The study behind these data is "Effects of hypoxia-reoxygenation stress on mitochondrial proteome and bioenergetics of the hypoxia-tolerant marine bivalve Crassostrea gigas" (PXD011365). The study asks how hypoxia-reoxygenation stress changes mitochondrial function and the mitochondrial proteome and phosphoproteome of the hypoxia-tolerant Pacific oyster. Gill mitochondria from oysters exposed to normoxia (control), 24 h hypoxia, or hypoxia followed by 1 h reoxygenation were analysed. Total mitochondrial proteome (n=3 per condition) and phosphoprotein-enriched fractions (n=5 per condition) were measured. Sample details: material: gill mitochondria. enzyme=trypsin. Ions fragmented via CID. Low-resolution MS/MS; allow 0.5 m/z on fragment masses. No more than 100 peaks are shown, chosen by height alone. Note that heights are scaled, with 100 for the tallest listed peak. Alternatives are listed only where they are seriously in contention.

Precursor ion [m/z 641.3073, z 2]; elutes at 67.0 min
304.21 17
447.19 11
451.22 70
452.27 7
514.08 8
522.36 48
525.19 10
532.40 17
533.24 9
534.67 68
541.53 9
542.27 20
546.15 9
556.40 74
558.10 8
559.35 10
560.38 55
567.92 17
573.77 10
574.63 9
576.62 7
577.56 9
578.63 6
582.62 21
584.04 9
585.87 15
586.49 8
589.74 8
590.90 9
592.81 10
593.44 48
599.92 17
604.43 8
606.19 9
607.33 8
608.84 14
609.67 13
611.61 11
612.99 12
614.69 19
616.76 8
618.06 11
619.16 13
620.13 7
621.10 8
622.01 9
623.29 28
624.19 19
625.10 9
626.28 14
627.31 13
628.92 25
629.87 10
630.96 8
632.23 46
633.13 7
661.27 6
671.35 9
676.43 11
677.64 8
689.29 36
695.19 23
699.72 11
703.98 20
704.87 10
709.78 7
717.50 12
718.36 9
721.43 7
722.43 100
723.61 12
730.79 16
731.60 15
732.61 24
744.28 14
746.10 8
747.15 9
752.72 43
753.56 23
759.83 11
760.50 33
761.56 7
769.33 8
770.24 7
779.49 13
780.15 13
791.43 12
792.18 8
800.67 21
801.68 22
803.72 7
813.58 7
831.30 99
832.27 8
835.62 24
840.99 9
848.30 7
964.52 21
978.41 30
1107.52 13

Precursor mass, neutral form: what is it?
The neutral mass is 1280.600 Da, from (m/z − 1.00728) × 2.

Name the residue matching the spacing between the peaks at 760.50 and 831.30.
The two peaks differ by 70.80; this matches alanine (A), residue mass 71.04.

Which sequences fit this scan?
1. GLM[+15.9949]EIEAAFER (very high, 99%)

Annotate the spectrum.
mz,ion
304.21,y(2)
451.22,y(3)
522.36,y(4)
593.44,y(5)
722.43,y(6)
835.62,y(7)
964.52,y(8)
556.40,y(9)²⁺
612.99,y(10)²⁺
447.19,b(4)
560.38,b(5)
689.29,b(6)
760.50,b(7)
831.30,b(8)
978.41,b(9)
1107.52,b(10)
542.27,b(5)-H2O
671.35,b(6)-H2O
813.58,b(8)-H2O
632.23,prec-H2O²⁺
452.27,y(3)+i
723.61,y(6)+i
761.56,b(7)+i
832.27,b(8)+i

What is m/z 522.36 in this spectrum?
m/z 522.36: y(4), the last 4 residues (AFER), charge 1+.

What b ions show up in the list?
b4, b5, b6, b7, b8, b9 and b10.

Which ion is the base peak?
At m/z 722.43: y(6), corresponding to the last 6 residues (EAAFER), charge 1+.